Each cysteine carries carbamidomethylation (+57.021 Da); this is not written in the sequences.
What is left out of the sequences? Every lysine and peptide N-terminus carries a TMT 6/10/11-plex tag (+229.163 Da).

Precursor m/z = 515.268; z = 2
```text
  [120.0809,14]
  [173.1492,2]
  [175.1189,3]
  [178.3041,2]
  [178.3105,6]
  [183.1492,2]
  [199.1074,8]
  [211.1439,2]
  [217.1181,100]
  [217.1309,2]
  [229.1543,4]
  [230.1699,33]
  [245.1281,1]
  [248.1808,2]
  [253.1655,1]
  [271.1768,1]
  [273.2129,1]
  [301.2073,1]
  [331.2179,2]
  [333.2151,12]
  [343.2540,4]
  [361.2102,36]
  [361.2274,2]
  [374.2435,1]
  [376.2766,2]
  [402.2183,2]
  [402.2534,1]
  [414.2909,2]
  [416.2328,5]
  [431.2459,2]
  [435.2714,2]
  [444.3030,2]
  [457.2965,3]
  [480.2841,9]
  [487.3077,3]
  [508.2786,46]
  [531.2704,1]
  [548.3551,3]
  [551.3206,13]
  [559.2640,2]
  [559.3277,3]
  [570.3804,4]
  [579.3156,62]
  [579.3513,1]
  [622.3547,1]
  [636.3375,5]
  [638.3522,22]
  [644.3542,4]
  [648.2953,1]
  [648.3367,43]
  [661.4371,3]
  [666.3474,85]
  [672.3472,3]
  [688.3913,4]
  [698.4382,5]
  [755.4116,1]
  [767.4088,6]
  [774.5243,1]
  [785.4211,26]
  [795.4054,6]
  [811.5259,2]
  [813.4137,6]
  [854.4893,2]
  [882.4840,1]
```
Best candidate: MFASFPT
Reliability: probable
Formula: C46[13C]4H73N8[15N]O12S
Share of listed intensity explained: 82%
Bonds covered: 5 of 6
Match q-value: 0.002
Neutral mass: 1028.521 Da
Specificity: one end was not made by the enzyme
Interpreted peaks: 217.1181 [y2+], 666.3474 [b4+], 579.3156 [b3+], 508.2786 [b2+], 648.3367 [b4-H2O+], 361.2102 [b1+], 230.1699 [intact tag], 785.4211 [a5+], 638.3522 [a4+], 120.0809 [imm F], 551.3206 [a3+], 333.2151 [a1+], 480.2841 [a2+], 199.1074 [y2-H2O+], 795.4054 [b5-H2O+], 813.4137 [b5+], 245.1281 [int FP]

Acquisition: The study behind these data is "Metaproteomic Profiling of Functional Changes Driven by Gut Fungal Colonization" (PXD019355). The sample was sourced from Mus musculus. Sample details: material: jejunal tissue. Peptides were generated by digestion with trypsin. Spectra from Orbitrap Fusion Lumos, fragmentation method HCD.